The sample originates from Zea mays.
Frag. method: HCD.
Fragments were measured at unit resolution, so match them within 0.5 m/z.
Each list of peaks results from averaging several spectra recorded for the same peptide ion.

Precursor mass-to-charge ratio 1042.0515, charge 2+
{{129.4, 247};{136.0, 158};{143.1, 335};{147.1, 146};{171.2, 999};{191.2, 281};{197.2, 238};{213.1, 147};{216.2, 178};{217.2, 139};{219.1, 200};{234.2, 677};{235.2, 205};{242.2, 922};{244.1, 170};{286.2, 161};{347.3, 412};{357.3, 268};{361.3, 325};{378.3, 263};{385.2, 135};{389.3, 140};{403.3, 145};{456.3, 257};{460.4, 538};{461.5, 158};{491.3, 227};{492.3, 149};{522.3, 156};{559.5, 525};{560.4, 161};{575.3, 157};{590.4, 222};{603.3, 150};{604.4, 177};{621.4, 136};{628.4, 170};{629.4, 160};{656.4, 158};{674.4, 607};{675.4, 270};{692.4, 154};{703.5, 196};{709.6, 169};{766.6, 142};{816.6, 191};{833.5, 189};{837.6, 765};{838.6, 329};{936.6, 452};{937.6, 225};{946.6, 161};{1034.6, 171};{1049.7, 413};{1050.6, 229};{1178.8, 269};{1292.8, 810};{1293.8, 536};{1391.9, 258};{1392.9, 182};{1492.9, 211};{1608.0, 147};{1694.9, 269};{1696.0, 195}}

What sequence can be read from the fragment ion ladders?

Precursor record: m/z 1042.0515 | charge 2+ | neutral mass 2082.088 Da.

y series from the C-terminal end, starting value H2O + H+ (19.018):
y1 147.1: +128.1 = K/Q
y2 234.2: +87.1 = S
y3 347.3: +113.1 = L/I
y4 460.4: +113.1 = L/I
y5 559.5: +99.1 = V
y6 674.4: +114.9 = D
y7 837.6: +163.2 = Y
y8 936.6: +99.0 = V
y9 1049.7: +113.1 = L/I
y10 1178.8: +129.1 = E
y11 1292.8: +114.0 = N
y12 1391.9: +99.1 = V
y13 1492.9: +101.0 = T
y14 1608.0: +115.1 = D
y15 1694.9: +86.9 = S
Beyond the last y ion, up to the whole peptide (MH+): 388.2 = a gap, not read here

Reading the b ions from the N-terminus, with a proton (1.007) as the start:
b2 171.2: +170.2 = possibly A + V, or G + L/I (order not shown)
b3 242.2: +71.0 = A
b4 389.3: +147.1 = F
b 692.4: +303.1 = possibly F + R, or M(+15.99) + R (order not shown)
b 1034.6: +342.2 = possibly R + W (order not shown)

What the steps support is {170.2}AFSDTVNELVYDVLLS(K/Q); they leave the rest open. L is written for L/I.

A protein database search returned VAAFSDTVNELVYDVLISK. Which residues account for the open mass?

The gap of 170.2 is VA, calculated 170.106.
Calculated mass 2082.088 Da; observed 2082.088 Da.

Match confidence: confident, 99%
Ion assignments: 136.0 = imm. Y | 143.1 = a2 | 147.1 = y1 | 171.2 = b2 | 216.2 = y2-H2O | 234.2 = y2 | 242.2 = b3 | 347.3 = y3 | 361.3 = a4 | 389.3 = b4 | 460.4 = y4 | 461.5 = y4 iso1 | 559.5 = y5 | 560.4 = y5 iso1 | 656.4 = y6-H2O | 674.4 = y6 | 675.4 = y6 iso1 | 692.4 = b7 | 837.6 = y7 | 838.6 = y7 iso1 | 936.6 = y8 | 937.6 = y8 iso1 | 1034.6 = b10 | 1049.7 = y9 | 1050.6 = y9 iso1 | 1178.8 = y10 | 1292.8 = y11 | 1293.8 = y11 iso1 | 1391.9 = y12 | 1392.9 = y12 iso1 | 1492.9 = y13 | 1608.0 = y14 | 1694.9 = y15 | 1696.0 = y15 iso1